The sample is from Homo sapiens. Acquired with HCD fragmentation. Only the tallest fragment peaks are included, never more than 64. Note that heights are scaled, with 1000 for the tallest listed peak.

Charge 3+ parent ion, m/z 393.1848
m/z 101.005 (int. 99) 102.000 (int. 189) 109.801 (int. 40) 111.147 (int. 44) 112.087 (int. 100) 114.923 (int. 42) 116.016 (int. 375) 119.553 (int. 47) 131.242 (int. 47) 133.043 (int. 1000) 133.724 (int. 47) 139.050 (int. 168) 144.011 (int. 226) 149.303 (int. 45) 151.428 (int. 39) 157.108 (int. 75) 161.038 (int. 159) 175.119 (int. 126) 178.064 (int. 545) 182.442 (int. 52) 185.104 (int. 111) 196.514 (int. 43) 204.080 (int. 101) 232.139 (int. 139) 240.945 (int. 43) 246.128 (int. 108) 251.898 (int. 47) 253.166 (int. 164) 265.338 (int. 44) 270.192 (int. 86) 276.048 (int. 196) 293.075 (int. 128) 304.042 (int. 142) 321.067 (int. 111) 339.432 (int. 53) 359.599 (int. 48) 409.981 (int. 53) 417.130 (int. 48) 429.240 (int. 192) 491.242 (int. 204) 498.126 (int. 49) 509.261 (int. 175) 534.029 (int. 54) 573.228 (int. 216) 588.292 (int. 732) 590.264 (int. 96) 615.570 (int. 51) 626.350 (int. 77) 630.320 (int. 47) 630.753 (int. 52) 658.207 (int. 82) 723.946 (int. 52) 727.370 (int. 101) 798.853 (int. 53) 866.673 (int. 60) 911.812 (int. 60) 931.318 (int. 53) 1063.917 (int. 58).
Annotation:
112.087,imm(R-NH3)
133.043,a1
157.108,y1-H2O
175.119,y1
232.139,y2
246.128,y4++
270.192,internal-LR
293.075,a2
321.067,b2
429.240,y7++
491.242,y4
509.261,y8++
573.228,b4-NH3
588.292,y5
590.264,b4
727.370,y6-NH3
Interpretation: C[Carbamidomethyl]C[Carbamidomethyl]LRPVC[Carbamidomethyl]GR [very strong]
Mods: carbamidomethylation on C1, carbamidomethylation on C2 and carbamidomethylation on C7 | Theoretical neutral mass: 1176.5314 Da | Mass error: +1.0 ppm | Bond coverage: 6 of 8 | Observed mass: 1176.533 Da | Order taken from the database: L3-R4, V6-C7